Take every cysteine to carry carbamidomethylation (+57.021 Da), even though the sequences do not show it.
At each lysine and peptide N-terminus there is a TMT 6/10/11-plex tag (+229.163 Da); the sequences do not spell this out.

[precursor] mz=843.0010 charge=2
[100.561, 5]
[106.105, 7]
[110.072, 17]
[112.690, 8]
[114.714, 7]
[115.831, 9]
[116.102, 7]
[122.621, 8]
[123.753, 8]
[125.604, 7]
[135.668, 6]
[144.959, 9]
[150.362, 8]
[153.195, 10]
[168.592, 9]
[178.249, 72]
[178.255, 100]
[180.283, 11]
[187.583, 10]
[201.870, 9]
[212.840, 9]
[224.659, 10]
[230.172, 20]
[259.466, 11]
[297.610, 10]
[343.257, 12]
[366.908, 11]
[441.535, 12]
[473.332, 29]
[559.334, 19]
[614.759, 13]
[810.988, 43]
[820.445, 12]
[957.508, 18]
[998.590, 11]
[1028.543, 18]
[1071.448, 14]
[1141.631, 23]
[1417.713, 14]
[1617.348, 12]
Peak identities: 473.332 [y2], 343.257 [b1], 559.334 [b3], 820.445 [b5], 957.508 [b6], 1028.543 [b7], 1141.631 [b8], 110.072 [immonium H], 230.172 [whole tag]
Interpretation: LTDNFHALAPK [0.99]
PTMs: only the fixed ones
Calculated monoisotopic mass: 1683.9714 Da
Precursor error: +9.5 ppm
Share of listed intensity explained: 26%
Bonds covered: 7 of 10
Source protein: Serine/threonine protein kinase (Dhaf_2036, B8FRF8)
Taxon: Desulfitobacterium hafniense
Neutral mass: 1683.987 Da
Order taken from the database: T2-D3, N4-F5, P10-K11

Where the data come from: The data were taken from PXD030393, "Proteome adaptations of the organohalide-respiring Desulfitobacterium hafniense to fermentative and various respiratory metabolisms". The sample was sourced from Desulfitobacterium hafniense DCB-2. Sample details: strain: DCB-2; material: cells; extract: OFF-Gel peptide fraction; fraction: 09. The proteins were cleaved with trypsin. Instrument = Orbitrap Fusion Lumos; fragmentation = HCD.